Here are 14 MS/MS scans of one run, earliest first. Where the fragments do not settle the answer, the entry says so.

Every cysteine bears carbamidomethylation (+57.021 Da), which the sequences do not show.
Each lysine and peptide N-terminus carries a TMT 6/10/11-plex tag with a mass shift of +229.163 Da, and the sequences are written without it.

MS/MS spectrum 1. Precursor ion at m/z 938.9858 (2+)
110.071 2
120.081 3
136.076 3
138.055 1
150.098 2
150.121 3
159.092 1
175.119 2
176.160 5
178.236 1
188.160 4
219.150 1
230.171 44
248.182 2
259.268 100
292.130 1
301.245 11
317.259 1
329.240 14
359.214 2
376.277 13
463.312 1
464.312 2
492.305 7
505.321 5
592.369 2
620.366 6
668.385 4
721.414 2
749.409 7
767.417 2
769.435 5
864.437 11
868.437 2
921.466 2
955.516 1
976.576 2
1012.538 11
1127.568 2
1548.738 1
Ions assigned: 376.277: y1, 505.321: y2, 668.385: y3, 769.435: y4, 955.516: y5, 1012.538: y6, 1127.568: y7, 329.240: b1, 492.305: b2, 620.366: b3, 749.409: b4, 864.437: b5, 921.466: b6, 301.245: a1, 464.312: a2, 592.369: a3, 721.414: a4, 136.076: imm(Y), 159.092: imm(W), 230.171: intact tag
Top hit: VYQEN[Deamidated]GWTYEK via the M+1 peak [high, 90%]
Mods: deamidation on N5
Elemental formula: C81[13C]8H128N16[15N]2O26
Explained intensity: 53%
Precursor neutral mass: 1875.957 Da (M+1 peak)
Order not fixed by the main ion series: none

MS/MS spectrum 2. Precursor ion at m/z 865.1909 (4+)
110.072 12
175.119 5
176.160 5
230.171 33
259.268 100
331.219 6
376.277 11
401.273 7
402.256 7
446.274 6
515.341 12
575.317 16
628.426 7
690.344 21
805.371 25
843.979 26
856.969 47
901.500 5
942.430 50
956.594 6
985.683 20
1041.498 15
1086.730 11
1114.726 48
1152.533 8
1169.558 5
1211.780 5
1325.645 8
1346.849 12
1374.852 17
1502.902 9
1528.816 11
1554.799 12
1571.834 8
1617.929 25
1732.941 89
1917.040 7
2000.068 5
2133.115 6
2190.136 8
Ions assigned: 175.119: y1, 446.274: y4, 575.317: y5, 690.344: y6, 805.371: y7, 942.430: y8, 1041.498: y9, 1169.558: y10, 1325.645: y12, 331.219: b1, 402.256: b2, 515.341: b3, 628.426: b4, 985.683: b5, 1114.726: b6, 1211.780: b7, 1374.852: b8, 1502.902: b9, 1617.929: b10, 1917.040: b13, 2133.115: b15, 2190.136: b16, 1152.533: y10-NH3, 2000.068: b14-H2O, 1086.730: a6, 1346.849: a8, 110.072: imm(H), 230.171: intact tag
Top hit: TALLKEPYQDDPSTN[Deamidated]GVQVHDDETLGR [high, 90%]
Mods: deamidation on N15
Elemental formula: C143[13C]8H239N37[15N]2O53
Explained intensity: 56%
Precursor neutral mass: 3456.734 Da
Order not fixed by the main ion series: D11-S13, T14-N15, T24-G26

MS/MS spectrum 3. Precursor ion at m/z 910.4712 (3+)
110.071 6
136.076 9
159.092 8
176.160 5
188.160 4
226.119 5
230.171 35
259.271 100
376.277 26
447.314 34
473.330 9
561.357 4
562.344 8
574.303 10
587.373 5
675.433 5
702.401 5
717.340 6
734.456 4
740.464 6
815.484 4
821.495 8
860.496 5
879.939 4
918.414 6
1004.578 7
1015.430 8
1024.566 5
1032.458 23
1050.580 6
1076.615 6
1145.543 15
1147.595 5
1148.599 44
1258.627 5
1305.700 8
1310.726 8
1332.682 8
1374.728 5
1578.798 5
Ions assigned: 376.277: y1, 447.314: y2, 561.357: y3, 1147.595: b8, 574.303: b8^2, 1332.682: b10, 136.076: imm(Y), 159.092: imm(W), 230.171: intact tag
Top hit: N[Deamidated]RPAVTYN[Deamidated]GQSWTYGELNAK [high, 85%]
Mods: deamidation on N1 and deamidation on N8
Elemental formula: C116[13C]8H187N29[15N]2O38
Explained intensity: 29%
Precursor neutral mass: 2728.392 Da
Order not fixed by the main ion series: N1-N8, G9-Q10, S11-L17

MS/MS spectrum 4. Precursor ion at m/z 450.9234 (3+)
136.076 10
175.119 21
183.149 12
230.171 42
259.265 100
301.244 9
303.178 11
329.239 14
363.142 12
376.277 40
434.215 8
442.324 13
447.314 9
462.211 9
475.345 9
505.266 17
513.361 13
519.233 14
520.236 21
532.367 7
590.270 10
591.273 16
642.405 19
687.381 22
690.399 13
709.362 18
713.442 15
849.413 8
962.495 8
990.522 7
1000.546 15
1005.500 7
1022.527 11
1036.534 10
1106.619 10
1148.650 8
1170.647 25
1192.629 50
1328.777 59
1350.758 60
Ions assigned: 175.119: y1, 303.178: y3, 709.362: y7, 1022.527: y10, 329.239: b1, 442.324: b2, 513.361: b3, 642.405: b4, 713.442: b5, 1005.500: y10-NH3, 301.244: a1, 1350.758: precursor, 230.171: intact tag
Top hit: VLAEAIAEGAR plus a sodium ion in place of a proton (+21.982 Da), site not determined [high, 90%]
Precursor neutral mass: 1349.748 Da

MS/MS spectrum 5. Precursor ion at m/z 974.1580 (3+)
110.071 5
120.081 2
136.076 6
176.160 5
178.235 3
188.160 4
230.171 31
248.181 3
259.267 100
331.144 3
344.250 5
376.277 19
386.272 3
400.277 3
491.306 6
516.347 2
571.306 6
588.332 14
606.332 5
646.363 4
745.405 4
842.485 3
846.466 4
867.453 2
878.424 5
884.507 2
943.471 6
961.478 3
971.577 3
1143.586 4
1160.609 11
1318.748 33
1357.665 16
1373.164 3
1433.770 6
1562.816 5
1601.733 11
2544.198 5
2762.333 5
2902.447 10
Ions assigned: 376.277: y1, 491.306: y2, 606.332: y3, 1318.748: y9, 1433.770: y10, 1562.816: y11, 386.272: b1, 588.332: b3, 1357.665: b10, 1601.733: b12, 2544.198: b20, 745.405: y4-NH3, 971.577: y6-NH3, 571.306: b3-NH3, 878.424: b6-NH3, 331.144: ACV internal, 120.081: imm(F), 136.076: imm(Y), 230.171: intact tag
Top hit: RSDGSYISFDEN[Deamidated]ACVIIRDDK via the M+1 peak [high, 90%]
Mods: deamidation on N12
Elemental formula: C119[13C]8H201N31[15N]2O43S
Explained intensity: 49%
Precursor neutral mass: 2919.452 Da (M+1 peak)
Order not fixed by the main ion series: S2-D3, G4-D10, A13-R18

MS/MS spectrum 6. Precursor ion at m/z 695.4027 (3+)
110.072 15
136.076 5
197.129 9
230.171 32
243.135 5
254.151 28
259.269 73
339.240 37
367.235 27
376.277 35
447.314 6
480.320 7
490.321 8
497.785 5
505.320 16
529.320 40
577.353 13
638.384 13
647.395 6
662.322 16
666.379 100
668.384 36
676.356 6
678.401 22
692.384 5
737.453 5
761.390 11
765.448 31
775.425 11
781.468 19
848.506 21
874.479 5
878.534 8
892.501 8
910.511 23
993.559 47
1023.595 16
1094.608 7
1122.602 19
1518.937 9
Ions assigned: 376.277: y1, 490.321: y2, 577.353: y3, 678.401: y4, 848.506: y6, 529.320: b3, 666.379: b4, 765.448: b5, 878.534: b6, 993.559: b7, 1122.602: b8, 638.384: a4, 737.453: a5, 1094.608: a8, 243.135: EI internal, 110.072: imm(H), 230.171: intact tag
Top hit: VAEHVLDEIGITSNK via the M+1 peak [very high, 99%]
Mods: only the fixed ones
Elemental formula: C86[13C]8H157N21[15N]2O29
Explained intensity: 52%
Precursor neutral mass: 2083.186 Da (M+1 peak)
Order not fixed by the main ion series: V1-E3, G10-I11

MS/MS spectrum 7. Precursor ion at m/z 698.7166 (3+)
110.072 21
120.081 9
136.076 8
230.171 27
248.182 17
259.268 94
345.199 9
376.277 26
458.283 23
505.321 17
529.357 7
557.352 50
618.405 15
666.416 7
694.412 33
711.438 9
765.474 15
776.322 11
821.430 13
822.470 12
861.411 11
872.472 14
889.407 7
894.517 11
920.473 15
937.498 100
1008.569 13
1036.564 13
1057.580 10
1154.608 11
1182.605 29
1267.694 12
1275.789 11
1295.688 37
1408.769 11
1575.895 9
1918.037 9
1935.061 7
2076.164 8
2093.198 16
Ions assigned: 376.277: y1, 505.321: y2, 618.405: y3, 765.474: y4, 894.517: y5, 1057.580: y6, 345.199: b1, 458.283: b2, 557.352: b3, 694.412: b4, 822.470: b5, 937.498: b6, 1036.564: b7, 920.473: b6-NH3, 1182.605: b8-NH3, 529.357: a3, 666.416: a4, 1008.569: a7, 110.072: imm(H), 120.081: imm(F), 136.076: imm(Y), 230.171: intact tag
Top hit: DLVHQDVYEFLEK via the M+1 peak [very high, 99%]
Mods: only the fixed ones
Elemental formula: C91[13C]8H151N19[15N]2O28
Explained intensity: 60%
Precursor neutral mass: 2093.128 Da (M+1 peak)
Order not fixed by the main ion series: none

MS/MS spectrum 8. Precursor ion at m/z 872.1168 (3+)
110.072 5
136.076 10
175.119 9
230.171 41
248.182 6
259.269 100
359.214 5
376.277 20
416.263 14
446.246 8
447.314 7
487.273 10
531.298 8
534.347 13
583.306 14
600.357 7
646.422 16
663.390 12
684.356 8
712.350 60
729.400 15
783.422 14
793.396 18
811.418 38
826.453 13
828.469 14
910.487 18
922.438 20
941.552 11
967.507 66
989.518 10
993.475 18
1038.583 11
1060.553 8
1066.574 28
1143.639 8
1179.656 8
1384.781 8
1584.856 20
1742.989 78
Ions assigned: 376.277: y1, 447.314: y2, 534.347: y3, 663.390: y4, 826.453: y5, 989.518: y6, 1060.553: y7, 446.246: b2, 583.306: b3, 712.350: b4, 811.418: b5, 910.487: b6, 967.507: b7, 1066.574: b8, 1179.656: b9, 684.356: a4, 783.422: a5, 1038.583: a8, 110.072: imm(H), 136.076: imm(Y), 230.171: intact tag
Top hit: TDHEVVGVIENMAYYESAK via the M+1 peak [very high, 98%]
Mods: only the fixed ones
Elemental formula: C110[13C]8H183N25[15N]2O37S
Explained intensity: 52%
Precursor neutral mass: 2613.329 Da (M+1 peak)
Order not fixed by the main ion series: T1-D2, E10-M12

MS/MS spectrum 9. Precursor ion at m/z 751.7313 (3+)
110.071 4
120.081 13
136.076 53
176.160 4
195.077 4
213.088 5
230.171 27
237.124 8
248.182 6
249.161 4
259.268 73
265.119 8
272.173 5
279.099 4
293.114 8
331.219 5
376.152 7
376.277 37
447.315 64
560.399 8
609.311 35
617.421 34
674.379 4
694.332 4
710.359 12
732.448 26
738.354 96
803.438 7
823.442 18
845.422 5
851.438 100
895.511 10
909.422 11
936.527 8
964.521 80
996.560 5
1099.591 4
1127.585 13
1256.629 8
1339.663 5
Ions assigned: 376.277: y1, 447.315: y2, 560.399: y3, 617.421: y4, 732.448: y5, 895.511: y6, 996.560: y7, 331.219: b1, 609.311: b3, 738.354: b4, 851.438: b5, 964.521: b6, 1127.585: b7, 1256.629: b8, 1339.663: b9-H2O, 710.359: a4, 823.442: a5, 936.527: a6, 1099.591: a7, 237.124: TY-CO internal, 265.119: TY internal, 279.099: YD internal, 293.114: YE internal, 136.076: imm(Y), 230.171: intact tag
Top hit: TYDEILYETYN[Deamidated]GIAK via the M+1 peak [high, 90%]
Mods: deamidation on N11
Elemental formula: C98[13C]8H160N18[15N]2O33
Explained intensity: 81%
Precursor neutral mass: 2252.172 Da (M+1 peak)
Order not fixed by the main ion series: Y2-D3

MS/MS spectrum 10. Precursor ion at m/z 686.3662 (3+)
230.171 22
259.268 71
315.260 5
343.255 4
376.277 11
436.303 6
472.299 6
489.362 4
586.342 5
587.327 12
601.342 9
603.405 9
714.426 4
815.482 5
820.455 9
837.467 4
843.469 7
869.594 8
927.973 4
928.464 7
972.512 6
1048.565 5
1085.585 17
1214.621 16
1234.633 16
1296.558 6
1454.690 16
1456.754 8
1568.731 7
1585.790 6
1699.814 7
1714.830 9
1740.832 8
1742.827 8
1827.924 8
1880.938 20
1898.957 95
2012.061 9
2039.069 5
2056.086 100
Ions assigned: 376.277: y1, 489.362: y2, 603.405: y3, 837.467: y5, 1085.585: y7, 1214.621: y8, 1456.754: y10, 1585.790: y11, 1714.830: y12, 343.255: b1, 472.299: b2, 601.342: b3, 714.426: b4, 843.469: b5, 972.512: b6, 1454.690: b10, 1568.731: b11, 315.260: a1, 230.171: intact tag
Top hit: LEELEEFTPDNIK, carrying a sodium ion in place of a proton (+21.982 Da) at an undetermined site [high, 90%]
Precursor neutral mass: 2056.077 Da

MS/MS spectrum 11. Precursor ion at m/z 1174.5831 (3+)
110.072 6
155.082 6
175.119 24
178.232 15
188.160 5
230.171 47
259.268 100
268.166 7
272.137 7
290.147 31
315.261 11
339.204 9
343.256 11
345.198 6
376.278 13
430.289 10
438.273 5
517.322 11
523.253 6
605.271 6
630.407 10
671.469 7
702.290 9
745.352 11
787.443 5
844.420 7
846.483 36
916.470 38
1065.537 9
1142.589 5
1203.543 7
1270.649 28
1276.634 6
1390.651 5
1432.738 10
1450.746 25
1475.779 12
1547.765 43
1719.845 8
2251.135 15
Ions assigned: 175.119: y1, 290.147: y2, 745.352: y7, 844.420: y8, 1142.589: y12, 1270.649: y14, 343.256: b1, 430.289: b2, 517.322: b3, 630.407: b4, 846.483: b6, 1276.634: b9, 1432.738: b10, 1547.765: b11, 1719.845: b13, 2251.135: b18, 272.137: y2-H2O, 315.261: a1, 155.082: GP internal, 230.171: intact tag
Top hit: LSSITDWEDRN[Deamidated]TAVLFGDGAGAAVVGPVSDDR via the M+1 peak [high, 90%]
Mods: deamidation on N11
Elemental formula: C149[13C]4H239N40[15N]O54
Explained intensity: 54%
Precursor neutral mass: 3520.727 Da (M+1 peak)
Order not fixed by the main ion series: T5-D6, W7-D9, T12-A13, V14-D18, G19-A20, G21-V24, G26-D30

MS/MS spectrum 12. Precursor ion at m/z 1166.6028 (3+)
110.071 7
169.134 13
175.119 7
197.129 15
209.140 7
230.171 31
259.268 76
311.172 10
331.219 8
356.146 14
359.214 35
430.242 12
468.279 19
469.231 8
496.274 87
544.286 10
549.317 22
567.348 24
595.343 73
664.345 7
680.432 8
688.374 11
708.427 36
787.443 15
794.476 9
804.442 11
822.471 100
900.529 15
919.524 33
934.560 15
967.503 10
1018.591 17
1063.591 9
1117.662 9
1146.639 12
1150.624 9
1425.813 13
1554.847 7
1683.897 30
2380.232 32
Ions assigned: 934.560: y6, 1146.639: y8, 688.374: b4, 787.443: b5, 900.529: b6, 1063.591: b7, 1150.624: b8, 230.171: intact tag
Top hit: VTEEVIYSPADGTVMDLSDVPDPVFSQK via the M+1 peak [high, 90%]
Mods: only the fixed ones
Elemental formula: C150[13C]8H248N32[15N]2O52S
Explained intensity: 13%
Precursor neutral mass: 3496.787 Da (M+1 peak)
Order not fixed by the main ion series: V1-E4, P9-V20, P21-D22, P23-K28

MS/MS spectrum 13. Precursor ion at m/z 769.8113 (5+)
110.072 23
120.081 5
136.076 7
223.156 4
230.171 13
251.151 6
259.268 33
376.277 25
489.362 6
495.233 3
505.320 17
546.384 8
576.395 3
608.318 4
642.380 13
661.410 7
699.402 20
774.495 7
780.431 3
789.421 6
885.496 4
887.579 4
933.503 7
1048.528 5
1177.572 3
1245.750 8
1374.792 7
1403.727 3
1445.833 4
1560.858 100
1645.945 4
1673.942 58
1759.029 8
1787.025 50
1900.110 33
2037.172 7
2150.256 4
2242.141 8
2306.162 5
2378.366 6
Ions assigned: 376.277: y1, 505.320: y2, 642.380: y3, 699.402: y4, 933.503: y6, 1048.528: y7, 1177.572: y8, 789.421: b5, 1245.750: b7, 1374.792: b8, 1445.833: b9, 1560.858: b10, 1673.942: b11, 1787.025: b12, 1900.110: b13, 2037.172: b14, 2150.256: b15, 2378.366: b17, 885.496: b12-NH3^2, 1645.945: a11, 1759.029: a12, 223.156: LH-CO internal, 251.151: LH internal, 110.072: imm(H), 136.076: imm(Y), 230.171: intact tag
Top hit: STLEEVKEADLILHLIDSSNEDYAGHEK via the M+2 peak [high, 85%]; alternatively STLEEVKEADLILHLIDSSN[Deamidated]EDYAGHEK via the M+1 peak [very low, 15%]
Either deamidation, or the instrument picked a heavier isotope.
Mods: only the fixed ones
Elemental formula: C160[13C]12H275N38[15N]3O57
Explained intensity: 82%
Precursor neutral mass: 3844.020 Da (M+2 peak)
Order not fixed by the main ion series: S1-E5, V6-K7, I16-D17, S18-N20, Y23-A24

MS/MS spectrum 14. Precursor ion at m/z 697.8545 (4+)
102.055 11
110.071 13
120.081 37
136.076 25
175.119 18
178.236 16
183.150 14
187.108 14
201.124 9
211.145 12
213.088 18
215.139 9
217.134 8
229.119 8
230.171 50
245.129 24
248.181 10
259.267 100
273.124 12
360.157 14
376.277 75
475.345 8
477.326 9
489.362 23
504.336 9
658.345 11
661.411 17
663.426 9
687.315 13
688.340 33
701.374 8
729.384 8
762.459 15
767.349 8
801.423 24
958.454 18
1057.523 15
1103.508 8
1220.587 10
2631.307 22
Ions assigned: 376.277: y1, 489.362: y2, 661.411: y4, 762.459: y5, 767.349: b5, 1103.508: b9-CH4SO, 360.157: PDF internal, 120.081: imm(F), 230.171: intact tag
Top hit: M[Oxidation]DSTSAN[Deamidated]VDVPDFLSSLTGDIK via the M+1 peak [low, 55%]; alternatively M[Oxidation]DSTSANVDVPDFLSSLTGDIK via the M+2 peak [very low, 5%]
Either deamidation, or the instrument picked a heavier isotope.
Precursor neutral mass: 2787.389 Da (M+1 peak)

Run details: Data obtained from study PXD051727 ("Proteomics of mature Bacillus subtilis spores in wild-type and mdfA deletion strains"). Source organism: Bacillus subtilis PY79. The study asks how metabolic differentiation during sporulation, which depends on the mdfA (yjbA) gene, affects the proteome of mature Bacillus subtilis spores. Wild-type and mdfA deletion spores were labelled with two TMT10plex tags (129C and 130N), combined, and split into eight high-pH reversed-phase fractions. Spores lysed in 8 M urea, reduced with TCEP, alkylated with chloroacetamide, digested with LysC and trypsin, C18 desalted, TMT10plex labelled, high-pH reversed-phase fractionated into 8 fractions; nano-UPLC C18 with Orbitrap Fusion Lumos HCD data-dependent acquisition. Sample conditions: strain: PY79; material: mature spores; extract: high pH reversed-phase peptide fraction; fraction: 3. The protein sample was treated with trypsin for digestion.